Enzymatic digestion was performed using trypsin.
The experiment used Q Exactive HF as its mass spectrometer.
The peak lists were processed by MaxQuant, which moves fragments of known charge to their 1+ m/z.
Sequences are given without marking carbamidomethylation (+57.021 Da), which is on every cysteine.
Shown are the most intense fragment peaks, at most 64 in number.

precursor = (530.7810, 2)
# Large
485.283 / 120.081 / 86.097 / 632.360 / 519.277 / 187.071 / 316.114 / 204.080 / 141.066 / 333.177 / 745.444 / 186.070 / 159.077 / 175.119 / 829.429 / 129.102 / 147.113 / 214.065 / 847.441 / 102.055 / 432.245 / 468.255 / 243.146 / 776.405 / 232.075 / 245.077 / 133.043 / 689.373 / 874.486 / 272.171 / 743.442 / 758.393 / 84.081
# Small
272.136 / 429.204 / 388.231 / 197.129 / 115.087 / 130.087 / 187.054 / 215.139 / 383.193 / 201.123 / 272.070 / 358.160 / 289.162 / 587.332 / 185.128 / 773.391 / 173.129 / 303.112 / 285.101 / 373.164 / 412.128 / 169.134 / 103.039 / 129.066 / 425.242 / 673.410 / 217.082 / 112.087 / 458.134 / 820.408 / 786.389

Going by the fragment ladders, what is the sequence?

The precursor has m/z 530.7810 and charge 2+, which gives a neutral mass of 1059.547 Da.

y series, read from the C-terminus, starting from water plus a proton (19.018):
y1 147.113: +128.095 = K
y? 333.177: +186.064 = a gap that fits W, or A + D, or E + G (order open)
y? 432.245: +99.068 = V
y? 519.277: +87.032 = S
y? 632.360: +113.083 = L/I
y? 745.444: +113.084 = L/I
y? 874.486: +129.042 = E
MH+ minus the last y ion: 186.07 = a gap that fits W, or A + D, or E + G (order open)

The b series goes from the N-terminus, and its starting value is a proton (1.007):
b? 187.071: +186.064 = a gap that fits W, or A + D, or E + G (order open)
b? 316.114: +129.043 = E

What the steps support is <gap 186.064>ELLSV<gap 186.064>K; they leave the rest open. Each L may be isoleucine.

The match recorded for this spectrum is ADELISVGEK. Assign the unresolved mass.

AD weighs 186.064, for the gap of 186.064.
GE weighs 186.064, for the gap of 186.064.
The whole peptide comes to 1059.545 Da, against 1059.547 measured.

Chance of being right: 0.99
Fragment matches: 84.08 immonium K-NH3 | 86.10 immonium L/I | 102.06 immonium E | 129.10 y1-H2O | 130.09 y1-NH3 | 147.11 y1 | 159.08 a2 | 187.07 b2 | 316.11 b3 | 333.18 y3 | 358.16 DEL internal | 432.25 y4 | 519.28 y5 | 632.36 y6 | 745.44 y7 | 874.49 y8